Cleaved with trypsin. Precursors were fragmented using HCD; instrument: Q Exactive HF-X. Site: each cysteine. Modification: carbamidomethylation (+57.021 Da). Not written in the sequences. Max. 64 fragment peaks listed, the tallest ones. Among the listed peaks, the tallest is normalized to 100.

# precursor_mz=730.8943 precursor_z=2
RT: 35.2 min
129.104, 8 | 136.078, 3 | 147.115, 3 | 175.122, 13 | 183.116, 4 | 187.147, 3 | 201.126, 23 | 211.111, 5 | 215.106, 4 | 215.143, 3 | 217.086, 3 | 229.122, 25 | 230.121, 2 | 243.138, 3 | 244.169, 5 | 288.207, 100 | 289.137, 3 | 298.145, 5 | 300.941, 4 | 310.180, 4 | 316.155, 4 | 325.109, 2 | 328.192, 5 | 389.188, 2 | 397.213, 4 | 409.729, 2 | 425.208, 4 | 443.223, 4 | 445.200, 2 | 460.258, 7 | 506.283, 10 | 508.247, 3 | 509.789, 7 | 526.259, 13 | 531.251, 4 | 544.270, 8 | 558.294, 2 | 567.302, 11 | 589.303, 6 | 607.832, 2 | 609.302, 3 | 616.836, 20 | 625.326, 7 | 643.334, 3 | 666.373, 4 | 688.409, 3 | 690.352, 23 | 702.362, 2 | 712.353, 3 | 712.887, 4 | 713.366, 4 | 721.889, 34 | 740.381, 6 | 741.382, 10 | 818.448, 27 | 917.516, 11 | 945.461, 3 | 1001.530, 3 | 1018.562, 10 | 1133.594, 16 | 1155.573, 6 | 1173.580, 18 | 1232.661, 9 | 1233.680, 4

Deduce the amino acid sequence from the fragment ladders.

Precursor at m/z 730.8943 and 2+, hence neutral mass 1459.774 Da.

Starting from water plus a proton (19.018), the y series reads from the C-terminus:
y1 175.122: +156.104 = R
y2 288.207: +113.085 = L/I
y4 460.258: +172.051 = maybe D + G; order not shown
y5 589.303: +129.045 = E
y6 690.352: +101.049 = T
y7 818.448: +128.096 = K
y8 917.516: +99.068 = V
y9 1018.562: +101.046 = T
y10 1133.594: +115.032 = D
y11 1232.661: +99.067 = V
Taking the last y ion from MH+ leaves 228.12 = maybe D + L/I, or E + V; order not shown

Here is the b series, read from the N-terminus and starting from a proton (1.007):
b2 229.122: +228.115 = maybe D + L/I, or E + V; order not shown
b3 328.192: +99.070 = V
b4 443.223: +115.031 = D
b5 544.270: +101.047 = T
b6 643.334: +99.064 = V
b ion 1001.530: +358.196 = a stretch of undetermined residues
b ion 1173.580: +172.050 = maybe D + G; order not shown
Between the last b ion and the whole peptide (MH+ - H2O): 269.19 = maybe L/I + R; order not shown

Putting the steps together: {228.115}VDTVKTE{172.050}LR. This is not a full sequence. L = Leu or Ile.

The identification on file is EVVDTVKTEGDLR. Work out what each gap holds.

EV accounts for the 228.115 gap (calc. 228.111).
GD accounts for the 172.050 gap (calc. 172.048).
Its calculated mass is 1459.752 Da, and the precursor gives 1459.774.

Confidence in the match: 0.99
Explained peaks: 175.122 -> y1; 288.207 -> y2; 460.258 -> y4; 589.303 -> y5; 690.352 -> y6; 818.448 -> y7; 409.729 -> y7^2; 917.516 -> y8; 1018.562 -> y9; 509.789 -> y9^2; 1133.594 -> y10; 567.302 -> y10^2; 1232.661 -> y11; 616.836 -> y11^2; 666.373 -> y12^2; 229.122 -> b2; 328.192 -> b3; 443.223 -> b4; 544.270 -> b5; 643.334 -> b6; 1001.530 -> b9; 1173.580 -> b11; 558.294 -> y10-H2O^2; 607.832 -> y11-H2O^2; 211.111 -> b2-H2O; 310.180 -> b3-H2O; 425.208 -> b4-H2O; 526.259 -> b5-H2O; 625.326 -> b6-H2O; 1155.573 -> b11-H2O; 201.126 -> a2; 721.889 -> prec-H2O^2; 215.106 -> int. VD; 217.086 -> int. DT; 298.145 -> int. VDT-H2O; 316.155 -> int. VDT